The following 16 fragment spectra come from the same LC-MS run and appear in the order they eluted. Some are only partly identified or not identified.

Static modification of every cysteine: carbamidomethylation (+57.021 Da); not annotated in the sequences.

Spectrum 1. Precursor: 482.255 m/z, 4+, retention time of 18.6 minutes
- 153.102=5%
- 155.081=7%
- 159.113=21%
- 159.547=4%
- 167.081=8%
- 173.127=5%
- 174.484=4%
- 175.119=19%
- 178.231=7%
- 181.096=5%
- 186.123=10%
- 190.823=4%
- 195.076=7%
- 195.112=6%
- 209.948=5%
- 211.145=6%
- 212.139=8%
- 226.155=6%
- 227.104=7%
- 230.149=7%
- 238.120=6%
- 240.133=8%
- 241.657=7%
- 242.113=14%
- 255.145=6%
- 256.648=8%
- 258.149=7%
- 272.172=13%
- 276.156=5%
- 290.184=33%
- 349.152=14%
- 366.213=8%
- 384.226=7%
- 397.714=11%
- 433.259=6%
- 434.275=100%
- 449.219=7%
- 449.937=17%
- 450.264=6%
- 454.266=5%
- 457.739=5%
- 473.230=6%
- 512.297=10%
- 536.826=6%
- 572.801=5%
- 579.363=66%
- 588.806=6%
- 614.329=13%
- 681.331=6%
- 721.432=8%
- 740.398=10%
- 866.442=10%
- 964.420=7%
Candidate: GKTRS[+79.9663]PEQPGTKPPLPR (fairly high, 90%); else GKT[+79.9663]RSPEQPGTKPPLPR (very low, 10%)
From protein: Capping protein inhibiting regulator of actin like (Cracdl, E9Q3M9)
Protein positions: 957-973
Precursor neutral mass: 1924.991 Da
Peaks accounted for for the first candidate: {"175.119": "y1", "272.172": "y2", "241.657": "y4^2+", "579.363": "y5", "290.184": "y5^2+", "186.123": "b2", "964.420": "b8", "255.145": "y2-NH3", "512.297": "b5-H3PO4", "256.648": "b5-H3PO4^2+", "866.442": "b8-H3PO4", "384.226": "internal-PGTK"}

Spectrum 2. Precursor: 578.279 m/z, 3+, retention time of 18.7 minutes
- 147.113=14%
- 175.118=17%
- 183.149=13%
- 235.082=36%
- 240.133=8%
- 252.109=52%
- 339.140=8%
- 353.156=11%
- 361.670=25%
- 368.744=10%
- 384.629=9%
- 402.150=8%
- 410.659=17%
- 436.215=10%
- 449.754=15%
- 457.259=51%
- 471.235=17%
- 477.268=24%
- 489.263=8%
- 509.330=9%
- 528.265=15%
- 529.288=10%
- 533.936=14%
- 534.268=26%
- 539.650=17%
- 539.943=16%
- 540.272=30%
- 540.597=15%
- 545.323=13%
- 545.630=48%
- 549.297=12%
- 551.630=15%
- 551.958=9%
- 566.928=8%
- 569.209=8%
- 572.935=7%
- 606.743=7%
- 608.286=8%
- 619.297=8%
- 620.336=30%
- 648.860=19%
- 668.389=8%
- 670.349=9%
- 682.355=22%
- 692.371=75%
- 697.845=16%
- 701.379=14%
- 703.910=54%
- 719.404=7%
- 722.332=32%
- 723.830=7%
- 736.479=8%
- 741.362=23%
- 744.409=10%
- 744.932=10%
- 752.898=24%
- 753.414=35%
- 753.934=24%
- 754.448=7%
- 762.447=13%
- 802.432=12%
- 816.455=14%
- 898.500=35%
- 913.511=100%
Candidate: NHSGS[+79.9663]RTPPVALSSSR (medium, 65%); else NHSGSRT[+79.9663]PPVALSSSR (very low, 35%)
From protein: Serine/arginine repetitive matrix protein 2 (Srrm2, Q8BTI8)
Protein positions: 2050-2065
Precursor neutral mass: 1731.815 Da
Peaks accounted for for the first candidate: {"175.118": "y1", "436.215": "y4", "549.297": "y5", "620.336": "y6", "719.404": "y7", "816.455": "y8", "913.511": "y9", "457.259": "y9^2+", "697.845": "y13^2+", "741.362": "y14^2+", "252.109": "b2", "339.140": "b3", "410.659": "b7^2+", "648.860": "y13-H3PO4^2+", "692.371": "y14-H3PO4^2+", "235.082": "b2-NH3", "722.332": "b7-H3PO4", "361.670": "b7-H3PO4^2+", "402.150": "b7-NH3^2+"}

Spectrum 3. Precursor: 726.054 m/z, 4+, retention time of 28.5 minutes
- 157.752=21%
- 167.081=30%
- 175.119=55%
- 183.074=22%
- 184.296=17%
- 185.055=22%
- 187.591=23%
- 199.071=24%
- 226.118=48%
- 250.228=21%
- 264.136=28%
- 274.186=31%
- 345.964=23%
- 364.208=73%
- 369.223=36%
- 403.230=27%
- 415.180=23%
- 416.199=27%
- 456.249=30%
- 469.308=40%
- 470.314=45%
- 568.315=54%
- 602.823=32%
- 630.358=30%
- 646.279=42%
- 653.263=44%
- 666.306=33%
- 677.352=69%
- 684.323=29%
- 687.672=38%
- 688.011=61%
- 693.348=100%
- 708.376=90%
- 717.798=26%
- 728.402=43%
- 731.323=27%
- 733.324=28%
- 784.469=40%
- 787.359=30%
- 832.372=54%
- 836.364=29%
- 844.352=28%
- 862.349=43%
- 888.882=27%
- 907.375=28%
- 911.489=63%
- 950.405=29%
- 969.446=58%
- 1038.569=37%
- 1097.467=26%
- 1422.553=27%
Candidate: SRDESASETST[+79.9663]PSEHS[+79.9663]AAPSPQVEVR (very low, 25%); else SRDESASETS[+79.9663]TPSEHS[+79.9663]AAPSPQVEVR (very low, 15%); else SRDESASETST[+79.9663]PS[+79.9663]EHSAAPSPQVEVR (very low, 10%); else SRDESASETS[+79.9663]T[+79.9663]PSEHSAAPSPQVEVR (very low, 10%)
Precursor neutral mass: 2900.187 Da
Peaks accounted for for the first candidate: {"175.119": "y1", "274.186": "y2", "403.230": "y3", "630.358": "y5", "364.208": "y6^2+", "911.489": "y8", "456.249": "y8^2+", "787.359": "y14^2+", "646.279": "b6", "862.349": "b8", "844.352": "b8-H2O"}

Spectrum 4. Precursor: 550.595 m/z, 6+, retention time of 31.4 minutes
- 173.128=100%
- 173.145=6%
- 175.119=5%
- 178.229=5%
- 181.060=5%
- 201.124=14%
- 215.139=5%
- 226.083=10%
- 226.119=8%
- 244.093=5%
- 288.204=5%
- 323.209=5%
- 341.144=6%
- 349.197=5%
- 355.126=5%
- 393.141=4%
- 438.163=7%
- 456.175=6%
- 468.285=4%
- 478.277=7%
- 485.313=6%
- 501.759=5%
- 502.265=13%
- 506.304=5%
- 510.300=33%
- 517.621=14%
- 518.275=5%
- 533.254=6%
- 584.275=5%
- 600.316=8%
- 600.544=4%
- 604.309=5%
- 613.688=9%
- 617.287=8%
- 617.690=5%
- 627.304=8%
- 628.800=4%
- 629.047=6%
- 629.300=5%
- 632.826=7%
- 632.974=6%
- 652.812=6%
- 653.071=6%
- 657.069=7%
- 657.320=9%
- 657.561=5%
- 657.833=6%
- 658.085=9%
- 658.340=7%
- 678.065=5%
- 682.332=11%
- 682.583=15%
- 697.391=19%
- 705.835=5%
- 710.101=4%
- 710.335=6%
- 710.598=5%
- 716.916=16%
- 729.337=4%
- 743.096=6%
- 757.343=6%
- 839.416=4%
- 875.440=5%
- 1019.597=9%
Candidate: SLENETLNKEEDCHS[+79.9663]PTSKPPKPDQPLK (low, 60%); else SLENET[+79.9663]LNKEEDCHSPTSKPPKPDQPLK (very low, 25%)
From protein: Eukaryotic translation initiation factor 4B (Eif4b, Q8BGD9)
Protein positions: 445-472
Precursor neutral mass: 3297.526 Da
Peaks accounted for for the first candidate: {"485.313": "y4", "697.391": "y6", "349.197": "y6^2+", "1019.597": "y9", "510.300": "y9^2+", "716.916": "y13^2+", "478.277": "y13^3+", "632.974": "y16^3+", "757.343": "y19^3+", "201.124": "b2", "468.285": "y4-NH3", "173.128": "a2", "215.139": "internal-TL", "226.083": "internal-EN-H2O", "226.119": "internal-QP", "244.093": "internal-EN", "323.209": "internal-KPP", "341.144": "internal-PDQ"}

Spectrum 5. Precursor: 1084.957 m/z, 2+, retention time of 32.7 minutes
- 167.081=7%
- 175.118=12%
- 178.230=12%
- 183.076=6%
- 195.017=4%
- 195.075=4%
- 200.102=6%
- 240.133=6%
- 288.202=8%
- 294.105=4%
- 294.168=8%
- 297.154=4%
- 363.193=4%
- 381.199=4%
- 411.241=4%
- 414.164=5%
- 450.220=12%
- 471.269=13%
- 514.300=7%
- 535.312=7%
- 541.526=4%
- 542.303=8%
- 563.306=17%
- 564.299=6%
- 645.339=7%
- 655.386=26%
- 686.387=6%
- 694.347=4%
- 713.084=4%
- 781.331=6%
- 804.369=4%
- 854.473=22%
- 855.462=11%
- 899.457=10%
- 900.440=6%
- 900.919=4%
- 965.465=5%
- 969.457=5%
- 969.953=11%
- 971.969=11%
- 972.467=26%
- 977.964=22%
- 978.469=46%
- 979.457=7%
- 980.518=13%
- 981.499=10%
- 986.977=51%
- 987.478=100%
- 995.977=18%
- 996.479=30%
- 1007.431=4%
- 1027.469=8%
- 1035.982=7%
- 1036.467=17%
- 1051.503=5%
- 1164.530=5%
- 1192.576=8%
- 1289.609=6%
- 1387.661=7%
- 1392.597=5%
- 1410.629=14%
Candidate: RHSS[+79.9663]LPTES[+79.9663]DEDIAPAQR (medium, 70%); else RHSS[+79.9663]LPT[+79.9663]ESDEDIAPAQR (very low, 20%); else RHS[+79.9663]SLPTES[+79.9663]DEDIAPAQR (very low, 5%)
From protein: AP-3 complex subunit delta-1 (Ap3d1, O54774)
Protein positions: 752-769
Precursor neutral mass: 2167.899 Da
Peaks accounted for for the first candidate: {"175.118": "y1", "471.269": "y4", "542.303": "y5", "655.386": "y6", "899.457": "y8", "294.168": "b2", "381.199": "b3", "996.479": "y9-H2O", "1410.629": "y13-H3PO4", "363.193": "b3-H2O", "450.220": "b4-H3PO4", "563.306": "b5-H3PO4", "240.133": "internal-APA", "297.154": "internal-PAQ"}

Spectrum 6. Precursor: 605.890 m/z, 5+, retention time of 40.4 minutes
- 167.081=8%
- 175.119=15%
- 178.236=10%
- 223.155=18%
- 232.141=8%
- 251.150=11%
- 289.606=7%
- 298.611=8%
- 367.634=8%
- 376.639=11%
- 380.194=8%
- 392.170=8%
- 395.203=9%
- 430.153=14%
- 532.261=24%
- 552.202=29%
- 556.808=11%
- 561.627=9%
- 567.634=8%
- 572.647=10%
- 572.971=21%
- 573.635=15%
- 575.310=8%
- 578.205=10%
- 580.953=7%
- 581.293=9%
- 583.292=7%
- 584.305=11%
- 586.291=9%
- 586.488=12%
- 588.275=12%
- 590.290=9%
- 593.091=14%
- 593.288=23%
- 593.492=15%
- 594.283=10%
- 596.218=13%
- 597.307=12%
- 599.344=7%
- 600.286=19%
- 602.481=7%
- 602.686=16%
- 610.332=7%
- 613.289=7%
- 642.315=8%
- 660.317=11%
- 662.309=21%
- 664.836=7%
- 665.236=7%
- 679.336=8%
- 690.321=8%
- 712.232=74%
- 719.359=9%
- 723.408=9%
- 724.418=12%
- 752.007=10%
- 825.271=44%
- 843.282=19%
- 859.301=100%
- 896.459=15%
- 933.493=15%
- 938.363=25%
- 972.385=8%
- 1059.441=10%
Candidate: HIEPELAGRDS[+79.9663]PVRAEM[+15.9949]PGNLQHYGR (fairly high, 90%)
From protein: Vacuolar fusion protein CCZ1 homolog (Ccz1, Q8C1Y8)
Protein positions: 254-279
Precursor neutral mass: 3024.414 Da
Peaks accounted for: {"175.119": "y1", "232.141": "y2", "395.203": "y3", "532.261": "y4", "660.317": "y5", "580.953": "y15^3+", "251.150": "b2", "380.194": "b3", "719.359": "b6", "613.289": "b16^3+", "662.309": "b17^3+", "588.275": "b5-H2O", "594.283": "b11-H3PO4^2+", "223.155": "a2", "586.291": "prec-H3PO4^5+", "593.091": "prec-CH4SO^5+", "602.481": "prec-NH3^5+", "581.293": "y15^3+ iso1", "586.488": "prec-H3PO4^5+ iso1", "593.288": "prec-CH4SO^5+ iso1", "593.492": "prec-CH4SO^5+ iso2", "602.686": "prec-NH3^5+ iso1"}

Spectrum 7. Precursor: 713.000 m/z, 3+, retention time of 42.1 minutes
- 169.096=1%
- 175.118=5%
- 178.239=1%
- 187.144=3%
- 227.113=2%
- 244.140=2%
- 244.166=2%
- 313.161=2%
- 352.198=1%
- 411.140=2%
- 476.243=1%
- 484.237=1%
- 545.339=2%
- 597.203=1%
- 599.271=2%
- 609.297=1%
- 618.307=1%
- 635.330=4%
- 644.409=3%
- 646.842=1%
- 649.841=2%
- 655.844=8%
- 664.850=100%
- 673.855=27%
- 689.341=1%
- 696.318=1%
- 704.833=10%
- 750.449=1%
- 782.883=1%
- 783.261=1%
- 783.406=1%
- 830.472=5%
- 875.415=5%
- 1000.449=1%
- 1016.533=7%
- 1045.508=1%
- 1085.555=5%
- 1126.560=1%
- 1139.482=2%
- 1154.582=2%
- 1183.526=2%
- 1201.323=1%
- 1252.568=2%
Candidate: TIHGSKSVDS[+79.9663]GIYLDSSYK (very low, 35%); else TIHGSKS[+79.9663]VDSGIYLDSSYK (very low, 30%); else TIHGS[+79.9663]KSVDSGIYLDSSYK (very low, 20%)
From protein: Caspase-3 (Casp3, P70677)
Protein positions: 20-38
Precursor neutral mass: 2135.978 Da
Peaks accounted for for the first candidate: {"484.237": "y4", "599.271": "y5", "875.415": "y7", "1045.508": "y9", "352.198": "b3", "187.144": "a2"}

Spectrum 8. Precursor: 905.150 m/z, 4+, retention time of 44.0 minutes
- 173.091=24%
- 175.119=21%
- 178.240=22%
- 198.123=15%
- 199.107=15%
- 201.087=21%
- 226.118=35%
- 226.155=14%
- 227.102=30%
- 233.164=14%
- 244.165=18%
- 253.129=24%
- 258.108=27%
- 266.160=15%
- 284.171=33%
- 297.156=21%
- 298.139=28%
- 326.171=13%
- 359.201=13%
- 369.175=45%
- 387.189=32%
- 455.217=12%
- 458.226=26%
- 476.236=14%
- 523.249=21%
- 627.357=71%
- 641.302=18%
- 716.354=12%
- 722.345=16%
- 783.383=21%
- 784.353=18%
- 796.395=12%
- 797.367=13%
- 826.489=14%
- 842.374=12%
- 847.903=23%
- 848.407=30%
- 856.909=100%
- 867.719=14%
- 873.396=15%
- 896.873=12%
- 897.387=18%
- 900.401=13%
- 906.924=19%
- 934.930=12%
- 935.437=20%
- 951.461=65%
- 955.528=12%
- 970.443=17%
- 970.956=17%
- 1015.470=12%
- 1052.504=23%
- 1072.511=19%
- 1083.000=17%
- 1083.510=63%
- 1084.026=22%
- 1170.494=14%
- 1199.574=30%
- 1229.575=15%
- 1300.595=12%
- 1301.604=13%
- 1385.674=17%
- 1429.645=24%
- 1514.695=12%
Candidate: [+42.0106]-ATTAASSAS[+79.9663]EPEVEPQAGPEAEGEEDEAKPAGVQR (low, 50%); else [+42.0106]-ATTAASS[+79.9663]ASEPEVEPQAGPEAEGEEDEAKPAGVQR (very low, 30%); else [+42.0106]-ATTAAS[+79.9663]SASEPEVEPQAGPEAEGEEDEAKPAGVQR (very low, 10%)
From protein: Spliceosome associated factor 3, U4/U6 recycling protein (Sart3, Q9JLI8)
Protein positions: 2-36
Precursor neutral mass: 3616.571 Da
Peaks accounted for for the first candidate: {"175.119": "y1", "627.357": "y6", "826.489": "y8", "955.528": "y9", "1385.674": "y13", "1514.695": "y14", "934.930": "y18^2+", "970.443": "y19^2+", "1083.000": "y21^2+", "722.345": "y21^3+", "387.189": "b4", "458.226": "b5", "1301.604": "y25-NH3^2+", "298.139": "b3-H2O", "369.175": "b4-H2O", "226.118": "internal-AGP", "258.108": "internal-AEG", "297.156": "internal-PQA", "326.171": "internal-PEV", "935.437": "y18^2+ iso1"}

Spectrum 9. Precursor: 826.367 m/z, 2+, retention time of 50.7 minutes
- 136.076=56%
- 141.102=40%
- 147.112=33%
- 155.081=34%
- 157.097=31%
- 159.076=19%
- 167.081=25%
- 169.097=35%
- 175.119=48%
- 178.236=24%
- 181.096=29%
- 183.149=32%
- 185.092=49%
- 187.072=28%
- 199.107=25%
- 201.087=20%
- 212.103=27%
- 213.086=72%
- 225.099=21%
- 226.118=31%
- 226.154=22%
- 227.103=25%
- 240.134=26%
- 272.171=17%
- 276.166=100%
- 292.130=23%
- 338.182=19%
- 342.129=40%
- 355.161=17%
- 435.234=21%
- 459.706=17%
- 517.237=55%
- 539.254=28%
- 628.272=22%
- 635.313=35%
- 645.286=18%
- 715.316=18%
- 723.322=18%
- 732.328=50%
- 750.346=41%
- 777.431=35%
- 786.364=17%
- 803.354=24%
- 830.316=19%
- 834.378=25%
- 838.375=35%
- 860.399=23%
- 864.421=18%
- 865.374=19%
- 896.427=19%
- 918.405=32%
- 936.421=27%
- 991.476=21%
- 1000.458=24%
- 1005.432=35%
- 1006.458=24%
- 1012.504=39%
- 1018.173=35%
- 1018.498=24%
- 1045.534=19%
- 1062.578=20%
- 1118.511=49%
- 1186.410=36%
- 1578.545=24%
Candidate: SSPPM[+15.9949]LSADDAEYPR (high, 98%)
From protein: SRC kinase signaling inhibitor 1 (Srcin1, Q9QWI6)
Protein positions: 46-60
Precursor neutral mass: 1650.719 Da
Peaks accounted for: {"175.119": "y1", "272.171": "y2", "435.234": "y3", "635.313": "y5", "750.346": "y6", "865.374": "y7", "732.328": "y6-H2O", "918.405": "y8-H2O", "459.706": "y8-H2O^2+", "1005.432": "y9-H2O", "1118.511": "y10-H2O", "136.076": "immonium Y"}

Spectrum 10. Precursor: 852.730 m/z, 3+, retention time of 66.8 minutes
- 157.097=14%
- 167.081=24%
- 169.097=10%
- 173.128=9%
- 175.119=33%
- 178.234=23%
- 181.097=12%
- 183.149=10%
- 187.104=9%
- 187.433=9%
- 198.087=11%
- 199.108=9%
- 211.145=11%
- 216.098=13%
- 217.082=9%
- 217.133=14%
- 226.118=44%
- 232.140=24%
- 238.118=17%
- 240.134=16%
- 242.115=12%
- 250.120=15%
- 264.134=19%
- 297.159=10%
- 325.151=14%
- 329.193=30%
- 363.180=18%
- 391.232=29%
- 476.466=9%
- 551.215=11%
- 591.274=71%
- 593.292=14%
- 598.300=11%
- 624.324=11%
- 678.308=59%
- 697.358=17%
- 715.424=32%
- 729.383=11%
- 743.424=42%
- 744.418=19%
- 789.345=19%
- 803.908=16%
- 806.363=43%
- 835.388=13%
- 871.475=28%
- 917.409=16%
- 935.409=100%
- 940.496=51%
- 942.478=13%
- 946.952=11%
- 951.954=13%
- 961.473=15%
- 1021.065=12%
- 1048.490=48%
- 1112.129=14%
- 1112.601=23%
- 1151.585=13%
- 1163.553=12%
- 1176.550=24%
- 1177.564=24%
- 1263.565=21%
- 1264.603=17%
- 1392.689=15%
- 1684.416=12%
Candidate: TARPFGIQS[+79.9663]PGTSQIEQSPMMGR (fairly high, 95%)
From protein: Synaptopodin (Synpo, Q8CC35)
Protein positions: 471-493
Precursor neutral mass: 2555.168 Da
Peaks accounted for: {"175.119": "y1", "232.140": "y2", "363.180": "y3", "591.274": "y5", "678.308": "y6", "806.363": "y7", "935.409": "y8", "1048.490": "y9", "1176.550": "y10", "329.193": "b3", "743.424": "b7", "871.475": "b8", "789.345": "y7-NH3", "940.496": "b9-H3PO4", "715.424": "a7", "198.087": "internal-SQ-H2O", "216.098": "internal-SQ"}

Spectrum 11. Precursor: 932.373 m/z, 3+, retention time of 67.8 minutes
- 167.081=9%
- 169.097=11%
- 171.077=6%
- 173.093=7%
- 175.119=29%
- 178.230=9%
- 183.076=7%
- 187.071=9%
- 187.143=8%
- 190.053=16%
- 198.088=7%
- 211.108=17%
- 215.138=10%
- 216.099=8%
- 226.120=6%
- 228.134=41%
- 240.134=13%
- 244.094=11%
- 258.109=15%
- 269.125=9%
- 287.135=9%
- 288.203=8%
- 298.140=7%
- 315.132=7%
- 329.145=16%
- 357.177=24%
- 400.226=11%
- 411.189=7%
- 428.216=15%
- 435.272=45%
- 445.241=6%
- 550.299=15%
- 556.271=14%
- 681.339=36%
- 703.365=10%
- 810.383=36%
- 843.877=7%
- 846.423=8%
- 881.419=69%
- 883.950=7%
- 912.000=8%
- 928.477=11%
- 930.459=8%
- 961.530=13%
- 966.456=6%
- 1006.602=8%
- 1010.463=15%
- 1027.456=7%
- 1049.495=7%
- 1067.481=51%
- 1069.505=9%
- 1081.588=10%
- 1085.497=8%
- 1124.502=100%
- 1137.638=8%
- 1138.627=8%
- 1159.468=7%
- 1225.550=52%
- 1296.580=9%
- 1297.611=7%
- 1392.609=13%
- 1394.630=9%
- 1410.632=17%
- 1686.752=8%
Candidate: VQEAQDS[+79.9663]DSDTEGGATGGEAEMDFLR (low, 40%); else VQEAQDSDS[+79.9663]DTEGGATGGEAEMDFLR (very low, 35%); else VQEAQDSDSDT[+79.9663]EGGATGGEAEMDFLR (very low, 20%)
From protein: NAD-dependent protein deacetylase sirtuin-2 (Sirt2, Q8VDQ8)
Protein positions: 17-42
Precursor neutral mass: 2794.097 Da
Peaks accounted for for the first candidate: {"175.119": "y1", "288.203": "y2", "435.272": "y3", "550.299": "y4", "681.339": "y5", "810.383": "y6", "881.419": "y7", "1010.463": "y8", "1067.481": "y9", "1124.502": "y10", "1225.550": "y11", "1296.580": "y12", "1410.632": "y14", "228.134": "b2", "357.177": "b3", "428.216": "b4", "556.271": "b5", "1392.609": "y14-H2O", "211.108": "b2-NH3", "411.189": "b4-NH3", "173.093": "internal-AT", "187.071": "internal-EG", "198.088": "internal-TGG-H2O", "216.099": "internal-TGG", "244.094": "internal-QD", "258.109": "internal-QE", "287.135": "internal-GGAT", "315.132": "internal-AQD", "329.145": "internal-QEA"}

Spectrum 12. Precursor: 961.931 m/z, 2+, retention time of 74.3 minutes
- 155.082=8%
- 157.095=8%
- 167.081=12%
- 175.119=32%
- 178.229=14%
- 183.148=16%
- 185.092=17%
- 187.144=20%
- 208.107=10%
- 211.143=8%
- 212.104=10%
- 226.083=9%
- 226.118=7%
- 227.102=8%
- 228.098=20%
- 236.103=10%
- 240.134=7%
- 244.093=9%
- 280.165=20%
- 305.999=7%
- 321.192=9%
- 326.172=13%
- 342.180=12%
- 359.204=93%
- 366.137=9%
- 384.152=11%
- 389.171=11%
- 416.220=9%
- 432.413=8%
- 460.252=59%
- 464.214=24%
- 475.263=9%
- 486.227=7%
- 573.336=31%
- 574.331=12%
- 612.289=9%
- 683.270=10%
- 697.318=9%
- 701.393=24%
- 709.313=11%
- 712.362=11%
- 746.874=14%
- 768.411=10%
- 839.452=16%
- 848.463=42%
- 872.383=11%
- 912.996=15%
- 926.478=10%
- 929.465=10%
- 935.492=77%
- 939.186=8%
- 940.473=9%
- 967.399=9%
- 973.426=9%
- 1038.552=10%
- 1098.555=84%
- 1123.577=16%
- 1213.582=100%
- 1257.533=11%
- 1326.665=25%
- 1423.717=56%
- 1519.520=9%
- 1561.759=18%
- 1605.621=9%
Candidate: ASSSS[+79.9663]PLDYSFQLTPSR (fairly high, 95%)
From protein: Serine/threonine-protein kinase PAK 5 (Pak5, Q8C015)
Protein positions: 222-238
Precursor neutral mass: 1921.847 Da
Peaks accounted for: {"175.119": "y1", "359.204": "y3", "460.252": "y4", "573.336": "y5", "701.393": "y6", "848.463": "y7", "935.492": "y8", "1098.555": "y9", "1213.582": "y10", "1326.665": "y11", "1423.717": "y12", "712.362": "y12^2+", "342.180": "y3-NH3", "746.874": "y13-H3PO4^2+", "228.098": "b3-H2O", "157.095": "internal-PS-CO", "167.081": "internal-PS-H2O", "183.148": "internal-PL-CO", "185.092": "internal-PS", "211.143": "internal-PL", "326.172": "internal-PLD"}

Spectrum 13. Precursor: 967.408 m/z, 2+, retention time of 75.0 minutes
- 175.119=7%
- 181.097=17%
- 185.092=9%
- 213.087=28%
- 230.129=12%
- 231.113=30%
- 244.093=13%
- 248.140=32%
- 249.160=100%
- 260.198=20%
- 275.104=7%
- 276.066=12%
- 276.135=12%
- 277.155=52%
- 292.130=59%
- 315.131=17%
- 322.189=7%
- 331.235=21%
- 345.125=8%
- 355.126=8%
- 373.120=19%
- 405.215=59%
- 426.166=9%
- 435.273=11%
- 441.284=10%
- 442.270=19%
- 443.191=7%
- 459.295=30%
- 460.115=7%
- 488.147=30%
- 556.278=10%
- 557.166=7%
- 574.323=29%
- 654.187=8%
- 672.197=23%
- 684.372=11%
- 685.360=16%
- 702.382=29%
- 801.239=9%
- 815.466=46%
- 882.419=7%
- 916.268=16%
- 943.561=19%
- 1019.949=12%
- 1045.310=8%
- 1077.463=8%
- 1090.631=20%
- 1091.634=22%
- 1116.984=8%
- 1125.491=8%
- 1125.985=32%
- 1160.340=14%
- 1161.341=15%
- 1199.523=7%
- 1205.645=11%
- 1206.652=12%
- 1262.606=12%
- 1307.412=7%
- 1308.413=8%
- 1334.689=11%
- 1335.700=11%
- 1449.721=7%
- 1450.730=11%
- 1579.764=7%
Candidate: [+42.0106]-AMGSGGAGSEQEDT[+79.9663]VLFR (low, 40%); else [+42.0106]-AMGSGGAGS[+79.9663]EQEDTVLFR (very low, 20%)
Precursor neutral mass: 1932.801 Da
Peaks accounted for for the first candidate: {"175.119": "y1", "322.189": "y2", "435.273": "y3", "1262.606": "y11-H3PO4"}

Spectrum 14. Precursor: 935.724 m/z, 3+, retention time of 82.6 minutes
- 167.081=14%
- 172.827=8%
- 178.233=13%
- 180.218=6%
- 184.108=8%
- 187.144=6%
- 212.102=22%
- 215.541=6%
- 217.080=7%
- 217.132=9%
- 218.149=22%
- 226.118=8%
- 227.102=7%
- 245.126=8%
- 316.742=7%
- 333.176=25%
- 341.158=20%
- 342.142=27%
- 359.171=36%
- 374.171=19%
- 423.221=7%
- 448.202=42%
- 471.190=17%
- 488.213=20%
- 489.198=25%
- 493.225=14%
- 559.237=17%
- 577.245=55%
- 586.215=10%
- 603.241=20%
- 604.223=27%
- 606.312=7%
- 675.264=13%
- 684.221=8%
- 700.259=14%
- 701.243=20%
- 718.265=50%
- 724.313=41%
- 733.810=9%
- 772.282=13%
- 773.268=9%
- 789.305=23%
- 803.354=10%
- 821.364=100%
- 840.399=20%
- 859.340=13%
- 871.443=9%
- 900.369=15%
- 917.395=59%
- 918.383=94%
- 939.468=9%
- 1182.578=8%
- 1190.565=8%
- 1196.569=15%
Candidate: QPPS[+79.9663]PQGS[+79.9663]PEDDTLEQVSFLDSSGK (low, 45%); else QPPS[+79.9663]PQGSPEDDT[+79.9663]LEQVSFLDSSGK (very low, 30%); else QPPSPQGS[+79.9663]PEDDT[+79.9663]LEQVSFLDSSGK (very low, 15%)
From protein: 480-kDa ankyrinG (Ank3, W6PPR4)
Protein positions: 3120-3144
Precursor neutral mass: 2804.150 Da
Peaks accounted for for the first candidate: {"493.225": "y5", "606.312": "y6", "840.399": "y8", "939.468": "y9", "1196.569": "y11", "226.118": "b2"}

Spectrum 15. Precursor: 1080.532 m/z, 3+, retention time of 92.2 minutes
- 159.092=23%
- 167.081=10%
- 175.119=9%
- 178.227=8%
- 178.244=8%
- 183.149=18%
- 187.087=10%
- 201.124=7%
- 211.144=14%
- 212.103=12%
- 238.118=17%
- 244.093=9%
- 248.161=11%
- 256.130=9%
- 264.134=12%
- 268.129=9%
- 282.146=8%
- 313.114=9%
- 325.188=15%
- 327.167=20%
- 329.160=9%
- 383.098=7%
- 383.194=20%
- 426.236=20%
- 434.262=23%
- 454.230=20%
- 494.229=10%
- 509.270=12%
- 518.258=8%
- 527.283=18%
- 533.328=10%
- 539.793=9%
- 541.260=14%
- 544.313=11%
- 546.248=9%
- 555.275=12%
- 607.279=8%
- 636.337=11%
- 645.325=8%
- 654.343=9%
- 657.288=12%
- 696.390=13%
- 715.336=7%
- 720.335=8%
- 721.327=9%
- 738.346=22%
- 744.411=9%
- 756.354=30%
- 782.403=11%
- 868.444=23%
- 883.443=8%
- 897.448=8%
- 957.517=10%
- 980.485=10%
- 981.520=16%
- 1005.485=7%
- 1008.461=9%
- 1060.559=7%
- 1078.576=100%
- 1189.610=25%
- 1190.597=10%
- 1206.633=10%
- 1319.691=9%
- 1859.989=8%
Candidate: SNT[+79.9663]PTSSVPSAAVTPLNESLQPLGDYVSVTK (low, 40%); else S[+79.9663]NTPTSSVPSAAVTPLNESLQPLGDYVSVTK (very low, 35%)
Precursor neutral mass: 3238.574 Da
Peaks accounted for for the first candidate: {"248.161": "y2", "434.262": "y4", "533.328": "y5", "696.390": "y6", "868.444": "y8", "981.520": "y9", "1078.576": "y10", "539.793": "y10^2+", "1206.633": "y11", "1859.989": "y17", "383.098": "b3", "1060.559": "y10-H2O", "1189.610": "y11-NH3", "657.288": "b7-H3PO4", "756.354": "b8-H3PO4", "238.118": "internal-PSA-H2O", "256.130": "internal-PSA", "325.188": "internal-PLN", "327.167": "internal-PSAA", "383.194": "internal-PLGD", "426.236": "internal-TPLN", "454.230": "internal-PLNE", "527.283": "internal-PSAAVT", "541.260": "internal-PLNES", "645.325": "internal-PLGDYV", "654.343": "internal-PLNESL"}

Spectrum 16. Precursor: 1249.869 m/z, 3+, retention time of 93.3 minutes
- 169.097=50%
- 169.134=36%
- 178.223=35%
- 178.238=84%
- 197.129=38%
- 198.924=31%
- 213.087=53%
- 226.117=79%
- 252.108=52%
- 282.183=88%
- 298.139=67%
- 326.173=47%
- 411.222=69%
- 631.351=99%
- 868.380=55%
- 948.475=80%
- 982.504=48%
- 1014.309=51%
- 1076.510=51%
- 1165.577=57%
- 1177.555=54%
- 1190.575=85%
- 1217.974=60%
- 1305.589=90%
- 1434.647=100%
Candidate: HNSFS[+79.9663]PNS[+79.9663]PQFNVSSPALLEEDNQWMTQINR (very low, 20%); else HNSFSPNS[+79.9663]PQFNVSS[+79.9663]PALLEEDNQWMTQINR (very low, 10%); else HNSFS[+79.9663]PNSPQFNVSS[+79.9663]PALLEEDNQWMTQINR (very low, 5%)
Precursor neutral mass: 3746.585 Da
Peaks accounted for for the first candidate: {"631.351": "y5", "948.475": "y7", "1076.510": "y8", "1190.575": "y9", "1305.589": "y10", "1434.647": "y11", "252.108": "b2", "282.183": "internal-PAL"}

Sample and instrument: Sample organism: Mus musculus. Experimental condition: strain: C57; material: sensorimotor cortex homogenate; treatment: alpha-synuclein preformed fibrils; time: 3 months post-injection; extract: phosphopeptide enrichment (PolyMAC). Proteins were proteolysed with trypsin. Fragmentation was carried out by HCD, with Orbitrap Fusion Lumos as the instrument.